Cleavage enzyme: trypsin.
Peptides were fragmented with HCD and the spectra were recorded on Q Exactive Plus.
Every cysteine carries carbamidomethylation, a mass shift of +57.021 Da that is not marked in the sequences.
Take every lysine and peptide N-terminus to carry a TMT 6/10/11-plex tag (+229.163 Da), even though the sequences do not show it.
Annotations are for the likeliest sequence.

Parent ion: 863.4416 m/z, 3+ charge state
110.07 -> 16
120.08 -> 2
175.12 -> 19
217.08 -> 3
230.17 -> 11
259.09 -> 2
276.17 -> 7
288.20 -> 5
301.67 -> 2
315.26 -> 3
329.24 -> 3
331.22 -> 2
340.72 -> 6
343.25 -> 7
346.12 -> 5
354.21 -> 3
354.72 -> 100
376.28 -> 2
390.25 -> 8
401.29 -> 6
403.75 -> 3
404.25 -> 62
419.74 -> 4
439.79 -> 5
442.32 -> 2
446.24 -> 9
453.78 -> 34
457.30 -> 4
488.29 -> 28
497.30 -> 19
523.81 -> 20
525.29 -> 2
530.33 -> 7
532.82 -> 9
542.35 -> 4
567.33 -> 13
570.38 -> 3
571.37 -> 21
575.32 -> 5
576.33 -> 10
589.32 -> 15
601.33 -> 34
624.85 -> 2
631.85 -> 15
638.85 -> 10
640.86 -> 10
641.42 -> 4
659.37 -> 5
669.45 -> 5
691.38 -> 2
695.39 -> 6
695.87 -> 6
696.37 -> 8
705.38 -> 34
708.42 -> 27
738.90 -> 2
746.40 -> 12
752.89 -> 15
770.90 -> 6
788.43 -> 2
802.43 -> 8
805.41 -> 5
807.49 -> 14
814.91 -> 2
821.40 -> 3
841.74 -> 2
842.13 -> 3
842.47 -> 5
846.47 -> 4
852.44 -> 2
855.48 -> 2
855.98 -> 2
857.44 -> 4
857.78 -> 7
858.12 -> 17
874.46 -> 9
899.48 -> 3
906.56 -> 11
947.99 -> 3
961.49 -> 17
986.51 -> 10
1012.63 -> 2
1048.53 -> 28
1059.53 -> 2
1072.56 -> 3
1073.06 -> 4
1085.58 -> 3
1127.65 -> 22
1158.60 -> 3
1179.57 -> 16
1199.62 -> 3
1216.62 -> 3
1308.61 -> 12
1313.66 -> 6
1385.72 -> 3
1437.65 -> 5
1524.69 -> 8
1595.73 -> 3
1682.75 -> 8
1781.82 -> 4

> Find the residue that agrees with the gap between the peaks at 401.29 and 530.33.
The gap is 129.04, which matches glutamate (E), residue mass 129.04.

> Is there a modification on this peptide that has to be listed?
None.

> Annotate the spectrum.
  110.07 imm. H
  175.12 y1
  217.08 internal SE
  230.17 whole tag
  259.09 internal EE
  288.20 y2
  329.24 b1
  346.12 internal SEE
  354.72 b4++
  401.29 y3
  404.25 b5++
  442.32 b2
  453.78 b6++
  488.29 b7-H2O++
  497.30 b7++
  523.81 b8-H2O++
  530.33 y4
  532.82 b8++
  567.33 b9-H2O++
  571.37 b3
  576.33 b9++
  631.85 b10-H2O++
  640.86 b10++
  659.37 y5
  696.37 b11-H2O++
  705.38 b11++
  708.42 b4
  746.40 y6
  770.90 b12++
  805.41 b13-H2O++
  807.49 b5
  857.44 precursor-H2O+++
  874.46 y7
  906.56 b6
  961.49 y8
  1048.53 y9
  1179.57 y10
  1308.61 y11
  1437.65 y12
  1524.69 y13
  1595.73 y14
  1682.75 y15
  1781.82 y16

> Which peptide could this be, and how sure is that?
{"VLEHVVSASEEMSSQSEELLR": "secure"}

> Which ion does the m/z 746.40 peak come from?
It is y6 at m/z 746.40: the last 6 residues (SEELLR), charge 1+.

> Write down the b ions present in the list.
b1, b2, b3, b4, b5, b6, b7, b8, b9, b10, b11 and b12.

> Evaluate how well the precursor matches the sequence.
The m/z calculates to 863.4407, so the error is +1.1 ppm.

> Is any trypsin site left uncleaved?
No.